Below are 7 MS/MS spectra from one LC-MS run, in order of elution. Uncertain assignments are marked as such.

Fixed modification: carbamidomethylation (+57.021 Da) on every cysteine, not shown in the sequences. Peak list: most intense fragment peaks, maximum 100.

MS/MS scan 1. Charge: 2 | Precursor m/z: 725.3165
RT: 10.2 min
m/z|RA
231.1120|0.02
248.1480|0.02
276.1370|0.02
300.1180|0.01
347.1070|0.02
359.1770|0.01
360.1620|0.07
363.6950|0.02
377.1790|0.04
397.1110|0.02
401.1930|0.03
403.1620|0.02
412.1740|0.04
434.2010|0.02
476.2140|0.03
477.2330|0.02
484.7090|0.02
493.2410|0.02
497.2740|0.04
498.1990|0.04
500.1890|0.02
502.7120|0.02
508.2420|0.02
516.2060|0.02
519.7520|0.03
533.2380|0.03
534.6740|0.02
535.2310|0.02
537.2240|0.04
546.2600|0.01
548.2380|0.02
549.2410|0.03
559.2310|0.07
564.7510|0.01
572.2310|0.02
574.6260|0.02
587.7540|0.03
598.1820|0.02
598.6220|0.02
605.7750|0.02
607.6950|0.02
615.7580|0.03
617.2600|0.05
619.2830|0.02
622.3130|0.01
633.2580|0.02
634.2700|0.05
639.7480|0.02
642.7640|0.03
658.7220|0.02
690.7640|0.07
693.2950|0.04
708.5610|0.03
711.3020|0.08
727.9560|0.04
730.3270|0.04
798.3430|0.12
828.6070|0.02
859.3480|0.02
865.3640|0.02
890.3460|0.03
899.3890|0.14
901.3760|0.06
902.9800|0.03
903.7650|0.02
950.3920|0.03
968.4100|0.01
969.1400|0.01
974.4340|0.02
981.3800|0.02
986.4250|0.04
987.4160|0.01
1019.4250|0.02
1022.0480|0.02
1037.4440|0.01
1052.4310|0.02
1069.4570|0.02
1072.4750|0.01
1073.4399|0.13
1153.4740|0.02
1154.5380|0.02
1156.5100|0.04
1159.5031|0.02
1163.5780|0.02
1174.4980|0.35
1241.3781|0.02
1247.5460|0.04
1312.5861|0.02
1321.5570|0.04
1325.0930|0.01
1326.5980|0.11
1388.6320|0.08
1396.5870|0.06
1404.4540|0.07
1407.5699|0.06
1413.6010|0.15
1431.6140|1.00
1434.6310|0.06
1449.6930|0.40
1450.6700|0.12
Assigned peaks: y4 = 434.2010, y5 +N = 548.2380, y6 +Y = 711.3020, y7 +S = 798.3430, y8 +T = 899.3890, y9 +S = 986.4250, y10 +S = 1073.4399, y10++ = 537.2240, y11 +T = 1174.4980, y11++ = 587.7540, y12 +F = 1321.5570, b2 +QF = 276.1370, b3 +T = 377.1790, y6-H2O = 693.2950, y9-H2O = 968.4100, y9-H2O++ = 484.7090, b3-H2O = 359.1770, b3-NH3 = 360.1620, b5-H2O = 533.2380, b10-H2O = 1154.5380
Leading candidate: QFTSSTSYNRGDS
Conf.: 99%

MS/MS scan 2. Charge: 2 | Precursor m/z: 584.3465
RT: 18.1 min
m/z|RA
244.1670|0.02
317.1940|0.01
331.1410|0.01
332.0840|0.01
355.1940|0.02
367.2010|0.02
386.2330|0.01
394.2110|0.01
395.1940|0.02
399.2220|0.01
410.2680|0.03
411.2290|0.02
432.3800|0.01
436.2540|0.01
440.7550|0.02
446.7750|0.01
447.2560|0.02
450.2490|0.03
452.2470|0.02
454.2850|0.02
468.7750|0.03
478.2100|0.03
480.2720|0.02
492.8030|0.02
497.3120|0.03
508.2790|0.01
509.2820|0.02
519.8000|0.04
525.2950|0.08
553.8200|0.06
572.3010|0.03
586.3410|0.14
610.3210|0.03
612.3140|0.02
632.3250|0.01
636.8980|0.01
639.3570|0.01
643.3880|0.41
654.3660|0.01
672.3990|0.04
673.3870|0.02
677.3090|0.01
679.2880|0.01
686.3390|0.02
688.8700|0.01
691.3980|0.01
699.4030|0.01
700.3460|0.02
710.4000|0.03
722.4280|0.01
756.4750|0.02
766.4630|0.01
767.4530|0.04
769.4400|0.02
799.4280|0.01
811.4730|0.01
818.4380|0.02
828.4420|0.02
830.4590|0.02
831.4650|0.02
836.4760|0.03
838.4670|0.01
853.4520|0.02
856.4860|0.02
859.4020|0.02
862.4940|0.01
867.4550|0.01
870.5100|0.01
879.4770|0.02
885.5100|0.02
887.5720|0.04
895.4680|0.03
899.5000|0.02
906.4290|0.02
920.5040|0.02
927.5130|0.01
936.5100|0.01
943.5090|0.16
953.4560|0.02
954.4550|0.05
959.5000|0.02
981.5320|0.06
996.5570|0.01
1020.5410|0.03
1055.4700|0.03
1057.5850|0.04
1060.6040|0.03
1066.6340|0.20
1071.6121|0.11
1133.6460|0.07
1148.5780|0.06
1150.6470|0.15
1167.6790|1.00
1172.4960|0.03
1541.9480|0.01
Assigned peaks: no assignments
Leading candidate: no confident match

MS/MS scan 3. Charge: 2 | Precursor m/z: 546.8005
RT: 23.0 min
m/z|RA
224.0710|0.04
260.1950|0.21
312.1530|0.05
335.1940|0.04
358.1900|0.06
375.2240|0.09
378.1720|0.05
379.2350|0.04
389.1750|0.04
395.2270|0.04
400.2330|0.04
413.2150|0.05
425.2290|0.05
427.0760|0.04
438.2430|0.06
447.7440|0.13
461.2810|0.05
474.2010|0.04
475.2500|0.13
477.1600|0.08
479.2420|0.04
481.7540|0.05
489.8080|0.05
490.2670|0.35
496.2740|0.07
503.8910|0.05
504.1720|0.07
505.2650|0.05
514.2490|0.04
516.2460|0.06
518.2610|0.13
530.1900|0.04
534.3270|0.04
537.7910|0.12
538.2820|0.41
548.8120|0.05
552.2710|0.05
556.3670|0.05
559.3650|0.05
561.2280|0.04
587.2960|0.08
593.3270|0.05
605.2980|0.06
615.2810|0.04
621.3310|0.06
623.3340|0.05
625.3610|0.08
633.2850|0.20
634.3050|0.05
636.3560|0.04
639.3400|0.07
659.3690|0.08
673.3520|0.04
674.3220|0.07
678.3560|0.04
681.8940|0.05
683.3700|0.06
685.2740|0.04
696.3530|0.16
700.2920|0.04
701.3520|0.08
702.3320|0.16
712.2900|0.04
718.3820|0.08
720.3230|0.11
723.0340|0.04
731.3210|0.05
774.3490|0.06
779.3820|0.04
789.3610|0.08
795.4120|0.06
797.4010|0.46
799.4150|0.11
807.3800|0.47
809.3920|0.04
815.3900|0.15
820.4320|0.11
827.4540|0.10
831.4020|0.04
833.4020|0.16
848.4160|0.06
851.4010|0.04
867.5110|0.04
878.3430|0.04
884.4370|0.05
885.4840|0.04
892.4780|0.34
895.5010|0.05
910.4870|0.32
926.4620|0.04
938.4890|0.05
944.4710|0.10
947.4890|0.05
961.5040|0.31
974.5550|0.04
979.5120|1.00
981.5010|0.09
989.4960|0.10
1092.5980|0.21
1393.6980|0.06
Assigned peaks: y2 +LK = 260.1950, y3 +D = 375.2240, y4 +Y = 538.2820, y5 +T = 639.3400, y6 +G = 696.3530, y7 +T = 797.4010, y8 +I = 910.4870, y9 +S[Dehydrated] = 979.5120, y9++ = 490.2670, b7 = 718.3820, b8 +D = 833.4020, y5-H2O = 621.3310, y6-H2O = 678.3560, y7-H2O = 779.3820, y8-H2O = 892.4780, y9-H2O = 961.5040, y9-NH3++ = 481.7540, b4-H2O = 379.2350, b8-H2O = 815.3900, precursor-H2O++ = 537.7910, precursor = 1092.5980
Leading candidate: LS[Dehydrated]ITGTYDLK
Conf.: 90%

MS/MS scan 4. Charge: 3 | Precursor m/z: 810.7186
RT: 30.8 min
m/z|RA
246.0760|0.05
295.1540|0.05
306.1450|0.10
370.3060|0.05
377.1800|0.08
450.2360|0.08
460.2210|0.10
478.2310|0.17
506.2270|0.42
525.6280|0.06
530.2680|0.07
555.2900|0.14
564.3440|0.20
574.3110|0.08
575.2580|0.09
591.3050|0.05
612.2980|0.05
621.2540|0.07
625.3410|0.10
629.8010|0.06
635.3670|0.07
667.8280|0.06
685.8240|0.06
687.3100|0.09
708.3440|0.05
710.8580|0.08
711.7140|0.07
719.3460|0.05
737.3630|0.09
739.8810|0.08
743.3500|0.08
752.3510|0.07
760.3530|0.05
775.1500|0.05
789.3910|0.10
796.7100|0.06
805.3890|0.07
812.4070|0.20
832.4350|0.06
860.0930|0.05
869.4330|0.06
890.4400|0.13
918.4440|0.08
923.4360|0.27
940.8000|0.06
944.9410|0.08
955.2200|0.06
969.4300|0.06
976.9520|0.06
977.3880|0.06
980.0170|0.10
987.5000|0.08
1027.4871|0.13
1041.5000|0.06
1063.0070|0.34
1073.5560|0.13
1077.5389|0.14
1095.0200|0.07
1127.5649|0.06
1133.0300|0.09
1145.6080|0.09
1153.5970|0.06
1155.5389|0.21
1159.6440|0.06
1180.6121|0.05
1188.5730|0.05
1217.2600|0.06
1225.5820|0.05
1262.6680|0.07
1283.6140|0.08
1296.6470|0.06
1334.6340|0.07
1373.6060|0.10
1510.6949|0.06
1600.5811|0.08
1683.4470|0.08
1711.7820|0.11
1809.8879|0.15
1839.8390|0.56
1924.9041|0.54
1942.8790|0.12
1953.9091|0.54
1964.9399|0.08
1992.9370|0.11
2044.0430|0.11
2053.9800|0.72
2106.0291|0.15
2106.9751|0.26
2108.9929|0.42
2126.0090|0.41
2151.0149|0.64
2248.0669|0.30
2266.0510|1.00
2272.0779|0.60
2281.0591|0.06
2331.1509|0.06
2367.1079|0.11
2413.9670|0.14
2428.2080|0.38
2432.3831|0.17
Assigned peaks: y4 = 506.2270, y5 +D = 621.2540, y11 = 1373.6060, y11++ = 687.3100, y12 +H = 1510.6949, y15 +SEL = 1839.8390, y16++ +L = 976.9520, y17 +T = 2053.9800, y17++ = 1027.4871, y18++ +A = 1063.0070, y19 +F = 2272.0779, b3 +GTF = 306.1450, b4 +A = 377.1800, b5 +T = 478.2310, b6 +L = 591.3050, b16 = 1809.8879, b17 +D = 1924.9041, b19 +PE = 2151.0149, b20++ +N = 1133.0300, y18-H2O = 2106.9751, b5-H2O = 460.2210, b8-H2O = 789.3910, b20-NH3 = 2248.0669, a5 = 450.2360
Leading candidate: GTFATLSELHCDKLHVDPENF
Conf.: 99%

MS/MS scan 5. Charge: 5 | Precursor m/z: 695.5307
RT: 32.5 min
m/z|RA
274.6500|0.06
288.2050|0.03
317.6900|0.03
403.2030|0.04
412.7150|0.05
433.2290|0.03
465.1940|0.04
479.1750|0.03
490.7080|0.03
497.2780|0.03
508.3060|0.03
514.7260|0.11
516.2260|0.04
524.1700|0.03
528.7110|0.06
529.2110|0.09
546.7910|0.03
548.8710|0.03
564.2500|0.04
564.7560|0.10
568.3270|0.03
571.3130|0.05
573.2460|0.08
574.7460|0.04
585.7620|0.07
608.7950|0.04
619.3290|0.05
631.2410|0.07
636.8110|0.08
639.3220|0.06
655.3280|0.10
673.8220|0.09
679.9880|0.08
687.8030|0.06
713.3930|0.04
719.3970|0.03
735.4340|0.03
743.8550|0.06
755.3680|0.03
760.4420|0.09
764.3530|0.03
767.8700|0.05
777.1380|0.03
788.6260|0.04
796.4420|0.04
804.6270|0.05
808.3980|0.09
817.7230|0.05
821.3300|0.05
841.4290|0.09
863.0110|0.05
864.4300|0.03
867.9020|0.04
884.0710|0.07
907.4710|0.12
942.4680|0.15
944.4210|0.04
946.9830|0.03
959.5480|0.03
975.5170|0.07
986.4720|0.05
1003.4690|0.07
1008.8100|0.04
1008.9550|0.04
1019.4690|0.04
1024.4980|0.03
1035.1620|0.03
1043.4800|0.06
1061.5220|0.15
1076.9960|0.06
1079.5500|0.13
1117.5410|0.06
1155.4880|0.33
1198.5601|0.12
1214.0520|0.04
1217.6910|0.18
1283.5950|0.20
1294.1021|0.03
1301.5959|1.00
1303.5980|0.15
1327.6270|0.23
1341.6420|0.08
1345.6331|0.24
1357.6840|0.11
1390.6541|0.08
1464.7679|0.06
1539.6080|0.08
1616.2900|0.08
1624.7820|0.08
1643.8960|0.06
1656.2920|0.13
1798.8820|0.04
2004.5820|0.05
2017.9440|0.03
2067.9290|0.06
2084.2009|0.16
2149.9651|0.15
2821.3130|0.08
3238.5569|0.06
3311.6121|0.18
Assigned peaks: y2 +LR = 288.2050, y6 = 841.4290, y7 +T = 942.4680, y9++ +HH = 608.7950, b22++ = 1390.6541, y8-H2O = 1061.5220, y9-H2O = 1198.5601, b7-H2O = 808.3980
Leading candidate: YP[Oxidation]IEHGIITNWDDMEKIWHHTFYNELR
Conf.: 15%
Competing matches: YPIEHGIITNWDDM[Oxidation]EKIWHHTFYNELR 10%; YPIEH[Oxidation]GIITNWDDMEKIWHHTFYNELR 5%; other 70%
The fragments leave the site open.

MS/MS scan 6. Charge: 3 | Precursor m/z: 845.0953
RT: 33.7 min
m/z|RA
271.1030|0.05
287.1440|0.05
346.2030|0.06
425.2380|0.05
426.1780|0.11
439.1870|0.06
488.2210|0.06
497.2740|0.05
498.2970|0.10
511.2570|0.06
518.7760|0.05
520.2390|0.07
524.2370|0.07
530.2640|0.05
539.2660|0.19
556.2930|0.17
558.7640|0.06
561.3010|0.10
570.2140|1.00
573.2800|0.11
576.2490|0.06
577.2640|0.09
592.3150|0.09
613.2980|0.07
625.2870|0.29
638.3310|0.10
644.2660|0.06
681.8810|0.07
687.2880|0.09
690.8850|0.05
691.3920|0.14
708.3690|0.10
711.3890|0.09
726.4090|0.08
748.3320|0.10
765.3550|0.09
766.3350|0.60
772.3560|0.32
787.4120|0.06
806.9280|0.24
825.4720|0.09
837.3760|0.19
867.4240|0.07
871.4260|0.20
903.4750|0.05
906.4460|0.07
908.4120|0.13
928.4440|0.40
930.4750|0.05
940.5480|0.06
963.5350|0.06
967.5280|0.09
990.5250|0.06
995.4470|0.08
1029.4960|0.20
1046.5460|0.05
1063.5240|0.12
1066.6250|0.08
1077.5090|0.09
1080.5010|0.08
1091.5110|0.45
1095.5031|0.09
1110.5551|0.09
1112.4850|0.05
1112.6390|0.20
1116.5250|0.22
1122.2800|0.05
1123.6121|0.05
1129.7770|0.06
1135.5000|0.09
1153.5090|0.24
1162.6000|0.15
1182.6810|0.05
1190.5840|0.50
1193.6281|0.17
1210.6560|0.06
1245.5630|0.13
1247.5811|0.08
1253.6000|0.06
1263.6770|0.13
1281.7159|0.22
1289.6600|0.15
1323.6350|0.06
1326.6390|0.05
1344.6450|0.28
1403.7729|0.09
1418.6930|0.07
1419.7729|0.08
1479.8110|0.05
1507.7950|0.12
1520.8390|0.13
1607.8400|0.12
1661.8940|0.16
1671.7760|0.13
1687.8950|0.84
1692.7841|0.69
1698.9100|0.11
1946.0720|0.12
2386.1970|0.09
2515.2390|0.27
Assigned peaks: y2 +N[Deamidated]H = 271.1030, y5 +PSD = 570.2140, y7 +PV = 766.3350, y8 +A = 837.3760, y9 +A = 908.4120, y10 +S = 995.4470, y12 +GT = 1153.5090, y12++ = 577.2640, y14 +AV = 1323.6350, b5 = 556.2930, b11 = 1210.6560, b12 +A = 1281.7159, b13++ +V = 690.8850, y7-H2O = 748.3320, y12-H2O = 1135.5000, b4-NH3 = 426.1780, b5-NH3 = 539.2660, b6-NH3 = 638.3310, b9-H2O++ = 497.2740, b10-H2O++ = 561.3010, b11-NH3 = 1193.6281, b12-H2O = 1263.6770, b13-H2O++ = 681.8810, b14-H2O = 1419.7729, b15-H2O = 1520.8390, b16-H2O = 1607.8400, b20-H2O = 1946.0720
Leading candidate: QWAGLVEKVQAAVGTSAAPVPSDN[Deamidated]H
Conf.: 85%
Competing matches: other 15%

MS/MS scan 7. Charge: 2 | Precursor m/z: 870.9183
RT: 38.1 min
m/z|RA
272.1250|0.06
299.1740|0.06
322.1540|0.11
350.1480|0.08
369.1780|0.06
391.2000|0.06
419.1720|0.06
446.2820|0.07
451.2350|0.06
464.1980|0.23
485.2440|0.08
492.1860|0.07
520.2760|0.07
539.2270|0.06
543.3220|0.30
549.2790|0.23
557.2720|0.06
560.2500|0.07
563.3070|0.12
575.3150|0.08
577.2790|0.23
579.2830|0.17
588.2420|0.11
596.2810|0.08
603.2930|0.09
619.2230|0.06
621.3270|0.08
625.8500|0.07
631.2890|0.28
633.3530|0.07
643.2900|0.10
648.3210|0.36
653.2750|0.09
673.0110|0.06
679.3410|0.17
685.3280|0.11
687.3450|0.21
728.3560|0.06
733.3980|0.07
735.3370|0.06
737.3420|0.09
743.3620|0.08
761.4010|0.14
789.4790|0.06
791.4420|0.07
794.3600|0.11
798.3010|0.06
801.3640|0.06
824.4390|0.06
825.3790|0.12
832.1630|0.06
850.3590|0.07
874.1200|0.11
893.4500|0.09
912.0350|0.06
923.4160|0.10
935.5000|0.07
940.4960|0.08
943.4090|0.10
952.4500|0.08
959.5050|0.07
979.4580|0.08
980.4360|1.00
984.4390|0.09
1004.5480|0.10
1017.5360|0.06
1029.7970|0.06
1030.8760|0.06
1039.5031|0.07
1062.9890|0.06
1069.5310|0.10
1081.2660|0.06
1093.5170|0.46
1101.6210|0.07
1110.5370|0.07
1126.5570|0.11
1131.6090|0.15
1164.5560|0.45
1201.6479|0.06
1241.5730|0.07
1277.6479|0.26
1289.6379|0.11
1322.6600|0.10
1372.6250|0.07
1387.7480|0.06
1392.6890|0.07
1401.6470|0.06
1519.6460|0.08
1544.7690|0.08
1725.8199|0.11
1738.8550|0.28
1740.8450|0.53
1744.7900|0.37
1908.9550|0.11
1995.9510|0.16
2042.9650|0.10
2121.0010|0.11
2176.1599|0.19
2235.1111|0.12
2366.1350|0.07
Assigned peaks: y4 = 575.3150, y5 +C = 735.3370, y7 +ST = 923.4160, y8 +G = 980.4360, y9 +I = 1093.5170, y10 +A = 1164.5560, y11 +L = 1277.6479, b2 +WY = 350.1480, b3 +N = 464.1980, b4 +L = 577.2790, b5 +A = 648.3210, b6 +I = 761.4010, y12-H2O++ = 687.3450, b4-NH3 = 560.2500, b5-NH3 = 631.2890, a2 = 322.1540, a4 = 549.2790, a6 = 733.3980
Leading candidate: WYNLAIGSTCPW[Dioxidation]LK
Conf.: 80%
Competing matches: other 20%

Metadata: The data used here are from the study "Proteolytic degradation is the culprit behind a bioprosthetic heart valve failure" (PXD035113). This sample is of Homo sapiens origin. The study asks which factors drive structural valve deterioration of bioprosthetic heart valves fixed with ethylene glycol diglycidyl ether (EGDE) instead of glutaraldehyde. Proteomes of EGDE-treated bioprosthetic valves explanted because of structural valve deterioration were compared with native aortic valves excised for calcific aortic valve disease. The peptides come from proteins digested with trypsin. MS used: maXis.